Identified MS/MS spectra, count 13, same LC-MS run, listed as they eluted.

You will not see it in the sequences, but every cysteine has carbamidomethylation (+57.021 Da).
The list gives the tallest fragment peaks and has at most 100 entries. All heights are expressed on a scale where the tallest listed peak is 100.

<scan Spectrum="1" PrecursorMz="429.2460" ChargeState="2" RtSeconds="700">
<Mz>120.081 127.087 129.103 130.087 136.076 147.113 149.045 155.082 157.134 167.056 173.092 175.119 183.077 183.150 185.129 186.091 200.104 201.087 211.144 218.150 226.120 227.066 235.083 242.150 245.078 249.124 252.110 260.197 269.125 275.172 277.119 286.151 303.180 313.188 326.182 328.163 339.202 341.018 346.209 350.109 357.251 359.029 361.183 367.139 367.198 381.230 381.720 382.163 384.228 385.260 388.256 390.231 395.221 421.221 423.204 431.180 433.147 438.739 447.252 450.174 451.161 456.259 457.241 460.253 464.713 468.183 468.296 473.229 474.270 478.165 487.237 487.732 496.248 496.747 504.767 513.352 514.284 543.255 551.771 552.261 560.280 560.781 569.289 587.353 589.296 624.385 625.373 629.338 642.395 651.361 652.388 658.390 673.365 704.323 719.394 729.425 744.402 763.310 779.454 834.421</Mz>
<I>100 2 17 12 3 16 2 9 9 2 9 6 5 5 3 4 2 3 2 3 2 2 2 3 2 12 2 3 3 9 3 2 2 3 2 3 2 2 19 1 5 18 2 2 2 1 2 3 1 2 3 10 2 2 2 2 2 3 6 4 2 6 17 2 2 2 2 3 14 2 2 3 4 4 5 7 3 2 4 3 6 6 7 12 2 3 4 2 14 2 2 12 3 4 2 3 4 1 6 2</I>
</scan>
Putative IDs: {"QAALQAGAK": 0.99}
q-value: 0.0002
Peak labels:
| m/z | ion |
|---|---|
| 147.113 | y1 |
| 218.150 | y2 |
| 275.172 | y3 |
| 346.209 | y4 |
| 474.270 | y5 |
| 587.353 | y6 |
| 658.390 | y7 |
| 729.425 | y8 |
| 200.104 | b2 |
| 384.228 | b4 |
| 129.103 | y1-H2O |
| 130.087 | y1-NH3 |
| 457.241 | y5-NH3 |
| 183.077 | b2-NH3 |
| 367.198 | b4-NH3 |
| 313.188 | int ALQ |
| 328.163 | int QAGA |
Probable co-eluting peptide: FEDNHERPIK, 3+, precursor 428.88. Ions: y2 260.197, b2 277.119, y3 357.251, y4 513.352, y5 642.395, y6 779.454

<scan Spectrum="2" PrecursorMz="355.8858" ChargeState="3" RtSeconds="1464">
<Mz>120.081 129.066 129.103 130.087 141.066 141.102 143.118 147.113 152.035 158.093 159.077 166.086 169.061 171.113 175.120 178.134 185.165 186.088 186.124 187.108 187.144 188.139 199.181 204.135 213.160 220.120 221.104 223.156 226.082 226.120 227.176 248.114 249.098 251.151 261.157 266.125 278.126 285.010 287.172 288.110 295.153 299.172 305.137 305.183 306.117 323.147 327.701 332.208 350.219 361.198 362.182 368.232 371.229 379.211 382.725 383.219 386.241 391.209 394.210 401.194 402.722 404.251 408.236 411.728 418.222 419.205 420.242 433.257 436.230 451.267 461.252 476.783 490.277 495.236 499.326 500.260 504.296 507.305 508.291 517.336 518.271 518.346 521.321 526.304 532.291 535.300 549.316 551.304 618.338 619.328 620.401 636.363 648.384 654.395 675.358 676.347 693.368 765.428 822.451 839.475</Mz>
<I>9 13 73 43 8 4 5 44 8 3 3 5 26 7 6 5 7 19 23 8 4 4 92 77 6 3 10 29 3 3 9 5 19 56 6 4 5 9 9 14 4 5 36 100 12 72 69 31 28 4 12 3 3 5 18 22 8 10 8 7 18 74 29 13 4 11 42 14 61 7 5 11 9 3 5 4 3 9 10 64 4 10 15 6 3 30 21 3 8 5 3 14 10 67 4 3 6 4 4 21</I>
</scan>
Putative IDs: {"IIGQHLVTGK": 0.99}
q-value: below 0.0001
Peak labels:
| m/z | ion |
|---|---|
| 147.113 | y1 |
| 204.135 | y2 |
| 305.183 | y3 |
| 404.251 | y4 |
| 517.336 | y5 |
| 654.395 | y6 |
| 327.701 | y6²⁺ |
| 839.475 | y8 |
| 420.242 | y8²⁺ |
| 476.783 | y9²⁺ |
| 227.176 | b2 |
| 549.316 | b5 |
| 129.103 | y1-H2O |
| 130.087 | y1-NH3 |
| 186.124 | y2-H2O |
| 187.108 | y2-NH3 |
| 287.172 | y3-H2O |
| 386.241 | y4-H2O |
| 499.326 | y5-H2O |
| 765.428 | y7-NH3 |
| 382.725 | y7-H2O²⁺ |
| 383.219 | y7-NH3²⁺ |
| 822.451 | y8-NH3 |
| 411.728 | y8-NH3²⁺ |
| 532.291 | b5-NH3 |
| 451.267 | b9-H2O²⁺ |
| 199.181 | a2 |
| 521.321 | a5 |
| 141.066 | int TG-H2O |
| 143.118 | int IG-CO |
| 158.093 | int GQ-CO |
| 159.077 | int TG |
| 171.113 | int IG |
| 185.165 | int LV-CO |
| 186.088 | int GQ |
| 213.160 | int LV |
| 223.156 | int HL-CO |
| 251.151 | int HL |
| 266.125 | int QH |
| 299.172 | int IGQ |
| 323.147 | int GQH |
| 350.219 | int HLV |
| 371.229 | int LVTG |
| 379.211 | int QHL |
| 436.230 | int IGQH |

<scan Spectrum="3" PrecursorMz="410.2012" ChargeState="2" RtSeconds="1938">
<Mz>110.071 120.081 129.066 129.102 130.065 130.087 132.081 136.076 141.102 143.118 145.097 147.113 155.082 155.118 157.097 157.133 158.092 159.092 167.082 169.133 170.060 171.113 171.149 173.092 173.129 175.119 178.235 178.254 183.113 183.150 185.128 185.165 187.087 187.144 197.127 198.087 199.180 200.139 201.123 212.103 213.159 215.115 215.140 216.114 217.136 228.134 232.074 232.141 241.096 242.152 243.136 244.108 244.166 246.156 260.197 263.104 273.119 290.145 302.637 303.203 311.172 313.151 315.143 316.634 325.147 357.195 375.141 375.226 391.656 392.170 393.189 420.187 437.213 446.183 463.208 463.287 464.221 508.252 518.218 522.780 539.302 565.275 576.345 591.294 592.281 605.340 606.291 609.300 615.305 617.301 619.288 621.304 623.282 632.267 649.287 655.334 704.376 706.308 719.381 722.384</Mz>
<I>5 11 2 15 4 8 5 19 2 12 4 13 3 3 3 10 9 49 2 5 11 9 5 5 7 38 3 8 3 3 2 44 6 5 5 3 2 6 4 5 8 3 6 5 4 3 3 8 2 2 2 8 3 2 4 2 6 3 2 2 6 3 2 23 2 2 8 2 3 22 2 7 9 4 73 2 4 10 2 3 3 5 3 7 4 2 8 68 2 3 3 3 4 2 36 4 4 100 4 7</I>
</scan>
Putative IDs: {"LGWACGR": 0.99}
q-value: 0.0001
Peak labels:
| m/z | ion |
|---|---|
| 175.119 | y1 |
| 232.141 | y2 |
| 392.170 | y3 |
| 463.208 | y4 |
| 649.287 | y5 |
| 325.147 | y5²⁺ |
| 706.308 | y6 |
| 171.113 | b2 |
| 357.195 | b3 |
| 158.092 | y1-NH3 |
| 215.115 | y2-NH3 |
| 375.141 | y3-NH3 |
| 446.183 | y4-NH3 |
| 632.267 | y5-NH3 |
| 316.634 | y5-NH3²⁺ |
| 143.118 | a2 |
| 216.114 | int GW-CO |
| 232.074 | int AC |
| 244.108 | int GW |
| 315.143 | int GWA |
| 159.092 | Imm-W |

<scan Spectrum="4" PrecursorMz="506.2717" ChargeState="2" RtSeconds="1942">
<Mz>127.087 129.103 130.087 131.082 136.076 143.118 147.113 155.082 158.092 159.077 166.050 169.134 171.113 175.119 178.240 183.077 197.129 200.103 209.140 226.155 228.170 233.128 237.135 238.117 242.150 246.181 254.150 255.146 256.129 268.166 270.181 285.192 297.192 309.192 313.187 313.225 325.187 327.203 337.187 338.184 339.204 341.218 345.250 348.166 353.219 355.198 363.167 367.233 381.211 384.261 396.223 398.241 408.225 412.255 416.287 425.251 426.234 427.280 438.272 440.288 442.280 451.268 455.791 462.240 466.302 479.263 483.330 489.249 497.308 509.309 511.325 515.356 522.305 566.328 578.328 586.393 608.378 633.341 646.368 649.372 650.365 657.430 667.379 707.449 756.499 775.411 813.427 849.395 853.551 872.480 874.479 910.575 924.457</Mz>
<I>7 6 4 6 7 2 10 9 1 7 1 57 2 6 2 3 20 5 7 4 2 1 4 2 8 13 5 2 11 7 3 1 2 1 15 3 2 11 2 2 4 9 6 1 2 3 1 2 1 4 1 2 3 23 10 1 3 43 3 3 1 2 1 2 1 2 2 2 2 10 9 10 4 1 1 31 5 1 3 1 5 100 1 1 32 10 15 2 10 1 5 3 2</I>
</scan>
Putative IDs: {"HVEGFPLGR": 0.90}
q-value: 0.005
Source protein: DNA methylase N-4/N-6 (Moth_0639, Q2RKS2)
Protein's organism: Moorella thermoacetica
Peak labels:
| m/z | ion |
|---|---|
| 175.119 | y1 |
| 442.280 | y4 |
| 646.368 | y6 |
| 775.411 | y7 |
| 874.479 | y8 |
| 237.135 | b2 |
| 158.092 | y1-NH3 |
| 425.251 | y4-NH3 |
| 348.166 | b3-H2O |
| 209.140 | a2 |
| 338.184 | a3 |
Probable co-eluting peptide: TGPVAAVAVVK, 2+, precursor 506.31. Ions: y1 147.113, b2 159.077, y2 246.181, b3 256.129, y3 345.250, b4 355.198, y4 416.287, b5 426.234, y5 515.356, y6 586.393, y7 657.430, b8 667.379, y8 756.499, y9 853.551, y10 910.575

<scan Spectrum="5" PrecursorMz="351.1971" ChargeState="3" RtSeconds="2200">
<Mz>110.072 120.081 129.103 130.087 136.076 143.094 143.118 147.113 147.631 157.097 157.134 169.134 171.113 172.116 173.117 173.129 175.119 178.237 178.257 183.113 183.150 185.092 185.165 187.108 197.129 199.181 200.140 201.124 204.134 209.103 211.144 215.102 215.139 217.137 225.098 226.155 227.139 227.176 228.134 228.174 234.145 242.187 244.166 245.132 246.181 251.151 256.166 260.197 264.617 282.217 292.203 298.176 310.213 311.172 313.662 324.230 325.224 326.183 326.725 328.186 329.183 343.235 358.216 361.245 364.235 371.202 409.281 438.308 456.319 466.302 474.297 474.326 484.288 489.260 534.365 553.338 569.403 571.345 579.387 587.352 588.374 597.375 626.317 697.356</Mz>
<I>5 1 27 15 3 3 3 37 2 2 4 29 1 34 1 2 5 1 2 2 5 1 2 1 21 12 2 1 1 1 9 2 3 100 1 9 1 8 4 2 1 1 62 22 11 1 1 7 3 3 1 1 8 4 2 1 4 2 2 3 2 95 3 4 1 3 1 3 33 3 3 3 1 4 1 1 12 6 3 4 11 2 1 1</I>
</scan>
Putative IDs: {"ALGLAHAGWR": 0.85}
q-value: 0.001
Peak labels:
| m/z | ion |
|---|---|
| 175.119 | y1 |
| 489.260 | y4 |
| 245.132 | y4²⁺ |
| 626.317 | y5 |
| 313.662 | y5²⁺ |
| 697.356 | y6 |
| 157.134 | a2 |
| 110.072 | Imm-H |

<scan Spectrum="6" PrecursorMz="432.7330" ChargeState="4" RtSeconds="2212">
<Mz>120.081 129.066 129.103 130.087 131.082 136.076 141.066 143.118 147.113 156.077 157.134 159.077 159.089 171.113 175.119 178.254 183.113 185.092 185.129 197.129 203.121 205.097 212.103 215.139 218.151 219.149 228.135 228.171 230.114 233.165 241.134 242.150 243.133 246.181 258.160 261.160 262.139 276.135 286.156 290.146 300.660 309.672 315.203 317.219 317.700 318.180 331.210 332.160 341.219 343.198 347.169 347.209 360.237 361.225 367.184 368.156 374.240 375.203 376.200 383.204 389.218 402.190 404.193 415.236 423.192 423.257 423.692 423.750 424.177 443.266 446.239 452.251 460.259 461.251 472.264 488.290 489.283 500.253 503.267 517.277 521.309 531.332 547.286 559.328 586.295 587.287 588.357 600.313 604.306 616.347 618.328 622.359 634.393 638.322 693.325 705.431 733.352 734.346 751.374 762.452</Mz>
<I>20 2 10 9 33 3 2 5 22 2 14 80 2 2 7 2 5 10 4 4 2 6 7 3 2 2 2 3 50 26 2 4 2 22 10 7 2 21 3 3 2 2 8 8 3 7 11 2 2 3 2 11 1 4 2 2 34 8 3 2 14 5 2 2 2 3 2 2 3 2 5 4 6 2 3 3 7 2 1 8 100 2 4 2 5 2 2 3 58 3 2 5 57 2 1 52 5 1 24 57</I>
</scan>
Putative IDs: {"QVLTHGFLVDEEGRK": 0.90}
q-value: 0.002
Peak labels:
| m/z | ion |
|---|---|
| 147.113 | y1 |
| 360.237 | y3 |
| 489.283 | y4 |
| 618.328 | y5 |
| 733.352 | y6 |
| 367.184 | y6²⁺ |
| 228.135 | b2 |
| 341.219 | b3 |
| 129.103 | y1-H2O |
| 130.087 | y1-NH3 |
| 600.313 | y5-H2O |
| 300.660 | y5-H2O²⁺ |
| 309.672 | b6-H2O²⁺ |
| 383.204 | b7-H2O²⁺ |
| 547.286 | b10-NH3²⁺ |
| 120.081 | Imm-F |
Probable co-eluting peptide: TGAIFGAVK, 2+, precursor 432.25. Ions: b2 159.077, b3 230.114, y2 246.181, y3 317.219, b4 343.198, y4 374.240, y5 521.309, y6 634.393, y7 705.431, y8 762.452

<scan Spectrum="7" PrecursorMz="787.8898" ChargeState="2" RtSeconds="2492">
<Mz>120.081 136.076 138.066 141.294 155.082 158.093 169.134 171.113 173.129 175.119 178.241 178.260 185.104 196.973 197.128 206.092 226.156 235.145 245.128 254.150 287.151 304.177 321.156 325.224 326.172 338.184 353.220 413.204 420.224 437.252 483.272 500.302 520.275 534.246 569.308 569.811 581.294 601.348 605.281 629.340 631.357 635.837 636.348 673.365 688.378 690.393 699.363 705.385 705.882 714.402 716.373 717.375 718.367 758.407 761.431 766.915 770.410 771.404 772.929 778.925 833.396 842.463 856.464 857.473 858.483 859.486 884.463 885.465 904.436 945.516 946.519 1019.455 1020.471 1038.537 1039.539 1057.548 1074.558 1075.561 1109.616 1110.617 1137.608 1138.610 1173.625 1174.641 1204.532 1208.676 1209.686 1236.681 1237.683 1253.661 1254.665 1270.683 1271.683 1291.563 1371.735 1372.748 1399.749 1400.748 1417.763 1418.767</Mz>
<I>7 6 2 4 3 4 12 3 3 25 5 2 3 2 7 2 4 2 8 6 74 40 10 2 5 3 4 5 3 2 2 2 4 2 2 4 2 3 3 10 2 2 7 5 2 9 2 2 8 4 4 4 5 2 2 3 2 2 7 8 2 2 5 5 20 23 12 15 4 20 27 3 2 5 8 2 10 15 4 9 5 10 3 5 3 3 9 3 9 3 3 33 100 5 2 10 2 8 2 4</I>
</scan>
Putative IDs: {"VAISGQDADLAACQR": 0.90}
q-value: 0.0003
Source protein: D-xylose-binding periplasmic protein (Moth_2022, Q2RGX1)
Protein's organism: Moorella thermoacetica
Peak labels:
| m/z | ion |
|---|---|
| 175.119 | y1 |
| 534.246 | y4 |
| 605.281 | y5 |
| 718.367 | y6 |
| 833.396 | y7 |
| 904.436 | y8 |
| 1019.455 | y9 |
| 1204.532 | y11 |
| 1291.563 | y12 |
| 171.113 | b2 |
| 158.093 | y1-NH3 |
| 353.220 | b4-H2O |

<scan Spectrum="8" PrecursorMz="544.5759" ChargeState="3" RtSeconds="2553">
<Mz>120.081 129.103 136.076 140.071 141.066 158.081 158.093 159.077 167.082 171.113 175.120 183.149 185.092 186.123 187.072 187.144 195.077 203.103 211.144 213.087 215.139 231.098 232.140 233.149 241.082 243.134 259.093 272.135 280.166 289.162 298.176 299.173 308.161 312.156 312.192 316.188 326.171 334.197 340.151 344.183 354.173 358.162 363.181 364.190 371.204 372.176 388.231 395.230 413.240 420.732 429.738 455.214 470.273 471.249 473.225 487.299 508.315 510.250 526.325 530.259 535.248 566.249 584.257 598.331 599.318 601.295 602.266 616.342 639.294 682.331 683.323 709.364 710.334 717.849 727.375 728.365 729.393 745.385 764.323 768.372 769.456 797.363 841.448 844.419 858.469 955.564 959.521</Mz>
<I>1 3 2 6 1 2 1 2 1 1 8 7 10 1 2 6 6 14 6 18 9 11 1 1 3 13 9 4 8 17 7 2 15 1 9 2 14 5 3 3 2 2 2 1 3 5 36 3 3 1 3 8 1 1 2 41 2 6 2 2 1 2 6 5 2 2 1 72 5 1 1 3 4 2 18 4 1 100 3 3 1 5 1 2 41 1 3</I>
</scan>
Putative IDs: {"GKYDANDASAEFMGR": 0.90}
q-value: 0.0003
Peak labels:
| m/z | ion |
|---|---|
| 175.120 | y1 |
| 232.140 | y2 |
| 363.181 | y3 |
| 510.250 | y4 |
| 639.294 | y5 |
| 710.334 | y6 |
| 797.363 | y7 |
| 186.123 | b2 |
| 535.248 | b5 |
| 764.323 | b7 |
| 158.093 | y1-NH3 |
| 120.081 | Imm-F |
| 136.076 | Imm-Y |
Probable co-eluting peptide: ETIEEVVNR, 2+, precursor 544.78. Ions: b2 231.098, y2 289.162, b3 344.183, y3 388.231, b4 473.225, y4 487.299, b5 602.266, y5 616.342, y6 745.385, y7 858.469, y8 959.521

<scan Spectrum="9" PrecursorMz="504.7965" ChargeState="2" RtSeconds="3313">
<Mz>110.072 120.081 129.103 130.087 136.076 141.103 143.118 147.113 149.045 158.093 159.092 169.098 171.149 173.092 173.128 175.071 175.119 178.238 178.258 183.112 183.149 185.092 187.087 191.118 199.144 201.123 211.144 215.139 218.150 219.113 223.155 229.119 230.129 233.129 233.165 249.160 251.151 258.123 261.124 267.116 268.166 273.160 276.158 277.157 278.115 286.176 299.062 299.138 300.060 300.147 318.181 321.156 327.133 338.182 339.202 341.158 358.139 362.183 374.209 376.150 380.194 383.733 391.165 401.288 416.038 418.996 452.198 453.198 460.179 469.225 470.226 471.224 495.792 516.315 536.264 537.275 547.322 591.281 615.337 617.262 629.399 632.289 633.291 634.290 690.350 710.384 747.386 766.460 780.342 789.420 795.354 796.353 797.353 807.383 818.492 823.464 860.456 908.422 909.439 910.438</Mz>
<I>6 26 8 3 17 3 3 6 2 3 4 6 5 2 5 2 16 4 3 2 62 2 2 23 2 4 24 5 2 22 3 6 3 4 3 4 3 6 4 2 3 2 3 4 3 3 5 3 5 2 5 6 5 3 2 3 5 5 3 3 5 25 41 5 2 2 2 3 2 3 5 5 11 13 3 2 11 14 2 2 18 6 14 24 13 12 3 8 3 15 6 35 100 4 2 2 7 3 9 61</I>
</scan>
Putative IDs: {"ELHIDILR": 0.90}
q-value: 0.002
Peak labels:
| m/z | ion |
|---|---|
| 175.119 | y1 |
| 401.288 | y3 |
| 516.315 | y4 |
| 629.399 | y5 |
| 766.460 | y6 |
| 383.733 | y6²⁺ |
| 380.194 | b3 |
| 158.093 | y1-NH3 |
| 362.183 | b3-H2O |
| 215.139 | a2 |
| 495.792 | prec-H2O²⁺ |
| 110.072 | Imm-H |

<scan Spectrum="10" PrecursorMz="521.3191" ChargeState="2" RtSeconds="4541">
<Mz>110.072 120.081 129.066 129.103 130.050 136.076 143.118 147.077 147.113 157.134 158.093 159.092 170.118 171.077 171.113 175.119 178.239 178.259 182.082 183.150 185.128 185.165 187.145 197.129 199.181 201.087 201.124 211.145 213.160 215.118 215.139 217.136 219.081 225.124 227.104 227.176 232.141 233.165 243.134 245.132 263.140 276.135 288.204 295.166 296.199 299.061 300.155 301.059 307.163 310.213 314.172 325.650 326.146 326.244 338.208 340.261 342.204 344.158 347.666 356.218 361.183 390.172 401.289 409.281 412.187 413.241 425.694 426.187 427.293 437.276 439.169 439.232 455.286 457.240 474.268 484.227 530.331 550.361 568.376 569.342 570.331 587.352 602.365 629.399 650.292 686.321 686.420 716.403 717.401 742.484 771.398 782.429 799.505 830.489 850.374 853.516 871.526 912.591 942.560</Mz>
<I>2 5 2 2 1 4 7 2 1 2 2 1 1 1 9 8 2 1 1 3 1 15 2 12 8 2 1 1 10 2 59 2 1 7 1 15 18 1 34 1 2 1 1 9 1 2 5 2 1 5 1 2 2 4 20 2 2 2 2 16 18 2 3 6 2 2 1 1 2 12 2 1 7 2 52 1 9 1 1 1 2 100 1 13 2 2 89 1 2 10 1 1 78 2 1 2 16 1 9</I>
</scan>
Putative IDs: {"EIIVLLEGR": 0.99}
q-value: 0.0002
Source protein: BREX-3 system P-loop-containing protein BrxF (Moth_0637, Q2RKS4)
Protein's organism: Moorella thermoacetica
Peak labels:
| m/z | ion |
|---|---|
| 175.119 | y1 |
| 232.141 | y2 |
| 361.183 | y3 |
| 474.268 | y4 |
| 587.352 | y5 |
| 686.420 | y6 |
| 799.505 | y7 |
| 912.591 | y8 |
| 243.134 | b2 |
| 356.218 | b3 |
| 455.286 | b4 |
| 568.376 | b5 |
| 158.093 | y1-NH3 |
| 344.158 | y3-NH3 |
| 457.240 | y4-NH3 |
| 569.342 | y5-H2O |
| 570.331 | y5-NH3 |
| 225.124 | b2-H2O |
| 338.208 | b3-H2O |
| 437.276 | b4-H2O |
| 550.361 | b5-H2O |
| 215.139 | a2 |
| 427.293 | a4 |
| 185.165 | int IV-CO |
| 199.181 | int II-CO |
| 213.160 | int IV |
| 227.176 | int II |
| 300.155 | int LEG |
| 326.244 | int IIV |
| 413.241 | int LLEG |

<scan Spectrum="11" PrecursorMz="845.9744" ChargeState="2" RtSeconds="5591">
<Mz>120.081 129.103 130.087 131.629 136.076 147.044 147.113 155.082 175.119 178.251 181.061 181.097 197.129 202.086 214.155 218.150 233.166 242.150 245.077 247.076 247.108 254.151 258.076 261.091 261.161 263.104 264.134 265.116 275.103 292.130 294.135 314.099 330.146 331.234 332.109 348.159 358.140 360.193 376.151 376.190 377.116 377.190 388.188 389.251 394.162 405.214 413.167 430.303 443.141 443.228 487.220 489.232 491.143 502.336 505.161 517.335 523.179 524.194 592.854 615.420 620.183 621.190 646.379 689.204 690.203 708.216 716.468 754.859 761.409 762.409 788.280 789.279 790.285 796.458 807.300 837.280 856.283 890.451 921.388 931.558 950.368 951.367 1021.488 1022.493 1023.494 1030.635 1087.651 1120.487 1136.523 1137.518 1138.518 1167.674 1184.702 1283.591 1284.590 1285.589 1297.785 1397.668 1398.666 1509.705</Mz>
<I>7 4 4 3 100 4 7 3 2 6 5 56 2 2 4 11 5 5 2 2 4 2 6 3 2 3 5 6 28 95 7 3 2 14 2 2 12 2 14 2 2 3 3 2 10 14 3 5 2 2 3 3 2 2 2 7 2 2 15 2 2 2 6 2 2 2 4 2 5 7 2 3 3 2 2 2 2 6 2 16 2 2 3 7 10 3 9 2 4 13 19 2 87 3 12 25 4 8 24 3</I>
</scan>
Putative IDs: {"EYTLPGVSQTLILTR": 0.99}
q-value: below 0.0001
Peak labels:
| m/z | ion |
|---|---|
| 175.119 | y1 |
| 389.251 | y3 |
| 502.336 | y4 |
| 615.420 | y5 |
| 716.468 | y6 |
| 931.558 | y8 |
| 1030.635 | y9 |
| 1087.651 | y10 |
| 1184.702 | y11 |
| 592.854 | y11²⁺ |
| 1297.785 | y12 |
| 394.162 | b3 |
| 1167.674 | y11-NH3 |
| 275.103 | b2-H2O |
| 376.151 | b3-H2O |
| 489.232 | b4-H2O |
| 265.116 | a2 |
| 254.151 | int PGV |
| 136.076 | Imm-Y |
Probable co-eluting peptide: YQLFDMEDESVLAK, 2+, precursor 844.40. Ions: y1 147.113, y2 218.150, b2 292.130, y3 331.234, b3 405.214, y4 430.303, y5 517.335, y6 646.379, y7 761.409, y8 890.451, y9 1021.488, y10 1136.523, y11 1283.591

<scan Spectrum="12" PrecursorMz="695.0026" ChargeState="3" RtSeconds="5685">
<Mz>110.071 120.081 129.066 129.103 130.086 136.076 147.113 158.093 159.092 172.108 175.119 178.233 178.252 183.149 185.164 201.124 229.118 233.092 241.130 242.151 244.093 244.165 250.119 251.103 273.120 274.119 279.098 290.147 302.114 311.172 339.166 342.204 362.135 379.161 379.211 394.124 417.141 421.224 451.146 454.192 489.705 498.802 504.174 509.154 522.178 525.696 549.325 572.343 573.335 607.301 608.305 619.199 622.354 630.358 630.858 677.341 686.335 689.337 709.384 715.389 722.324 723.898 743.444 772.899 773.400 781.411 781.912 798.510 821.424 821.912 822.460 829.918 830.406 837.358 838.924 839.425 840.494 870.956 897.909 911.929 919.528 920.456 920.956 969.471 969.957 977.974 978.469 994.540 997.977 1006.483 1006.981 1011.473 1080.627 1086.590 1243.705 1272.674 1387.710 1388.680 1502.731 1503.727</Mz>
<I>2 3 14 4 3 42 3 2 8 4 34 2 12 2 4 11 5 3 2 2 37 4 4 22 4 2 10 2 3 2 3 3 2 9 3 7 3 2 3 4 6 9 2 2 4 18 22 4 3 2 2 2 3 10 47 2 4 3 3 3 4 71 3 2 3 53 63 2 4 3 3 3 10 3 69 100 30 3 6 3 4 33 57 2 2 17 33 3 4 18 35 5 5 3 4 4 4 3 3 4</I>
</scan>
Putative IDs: {"AGDYDDWYTRPLGALVDR": 0.99}
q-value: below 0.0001
Source protein: UbiE/COQ5 methyltransferase (Moth_1176, Q2RJ99)
Protein's organism: Moorella thermoacetica
Peak labels:
| m/z | ion |
|---|---|
| 175.119 | y1 |
| 290.147 | y2 |
| 573.335 | y5 |
| 630.358 | y6 |
| 743.444 | y7 |
| 840.494 | y8 |
| 498.802 | y9²⁺ |
| 549.325 | y10²⁺ |
| 630.858 | y11²⁺ |
| 723.898 | y12²⁺ |
| 781.411 | y13²⁺ |
| 838.924 | y14²⁺ |
| 920.456 | y15²⁺ |
| 977.974 | y16²⁺ |
| 1006.483 | y17²⁺ |
| 129.066 | b2 |
| 244.093 | b3 |
| 522.178 | b5 |
| 158.093 | y1-NH3 |
| 273.120 | y2-NH3 |
| 1080.627 | y10-NH3 |
| 715.389 | y12-NH3²⁺ |
| 772.899 | y13-NH3²⁺ |
| 829.918 | y14-H2O²⁺ |
| 830.406 | y14-NH3²⁺ |
| 504.174 | b5-H2O |
| 619.199 | b6-H2O |
| 242.151 | int LGA |
| 251.103 | int DY-CO |
| 274.119 | int DW-CO |
| 279.098 | int DY |
| 302.114 | int DW |
| 394.124 | int DYD |
| 417.141 | int DDW |
| 451.146 | int GDYD |
| 509.154 | int DYDD |
| 607.301 | int WYTR |
| 136.076 | Imm-Y |
| 159.092 | Imm-W |
| 773.400 | y13-NH3²⁺+i |
| 781.912 | y13²⁺+i |
| 839.425 | y14²⁺+i |
| 920.956 | y15²⁺+i |
| 978.469 | y16²⁺+i |
| 1006.981 | y17²⁺+i |

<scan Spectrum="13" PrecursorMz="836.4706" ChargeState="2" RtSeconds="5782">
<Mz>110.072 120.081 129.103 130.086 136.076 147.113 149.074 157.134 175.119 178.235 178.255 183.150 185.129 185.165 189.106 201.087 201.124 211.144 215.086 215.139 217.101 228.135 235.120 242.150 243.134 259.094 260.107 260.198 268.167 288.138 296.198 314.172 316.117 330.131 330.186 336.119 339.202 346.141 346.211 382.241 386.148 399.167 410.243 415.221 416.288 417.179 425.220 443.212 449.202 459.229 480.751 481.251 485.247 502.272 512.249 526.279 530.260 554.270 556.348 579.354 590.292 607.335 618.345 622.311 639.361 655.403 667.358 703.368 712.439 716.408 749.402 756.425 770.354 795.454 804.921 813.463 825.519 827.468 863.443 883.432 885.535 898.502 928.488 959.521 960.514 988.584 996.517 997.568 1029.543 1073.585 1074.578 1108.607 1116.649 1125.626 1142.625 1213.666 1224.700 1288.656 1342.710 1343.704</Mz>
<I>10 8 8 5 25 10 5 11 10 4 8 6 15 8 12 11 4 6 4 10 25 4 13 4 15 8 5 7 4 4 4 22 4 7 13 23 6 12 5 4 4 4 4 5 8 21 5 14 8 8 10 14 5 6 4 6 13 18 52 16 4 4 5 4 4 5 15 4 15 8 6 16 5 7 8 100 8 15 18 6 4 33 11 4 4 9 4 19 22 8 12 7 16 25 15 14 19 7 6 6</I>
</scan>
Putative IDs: {"LAEEIGAYLGVPLGAAK": 0.99}
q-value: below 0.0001
Peak labels:
| m/z | ion |
|---|---|
| 147.113 | y1 |
| 346.211 | y4 |
| 556.348 | y6 |
| 655.403 | y7 |
| 712.439 | y8 |
| 825.519 | y9 |
| 988.584 | y10 |
| 1116.649 | y12 |
| 185.129 | b2 |
| 314.172 | b3 |
| 443.212 | b4 |
| 960.514 | b9 |
| 1213.666 | b12 |
| 129.103 | y1-H2O |
| 130.086 | y1-NH3 |
| 201.124 | y2-NH3 |
| 157.134 | a2 |
| 415.221 | a4 |
| 827.468 | prec-H2O²⁺ |
| 242.150 | int IGA |
| 268.167 | int PLG |
| 330.131 | int AEE |
| 339.202 | int PLGA |
| 410.243 | int PLGAA |
| 136.076 | Imm-Y |

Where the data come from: Sample origin: Moorella thermoacetica ATCC 39073. Experimental condition: strain: ATCC 39073. Digestion enzyme: trypsin. Instrument = Orbitrap Fusion Lumos; fragmentation = HCD.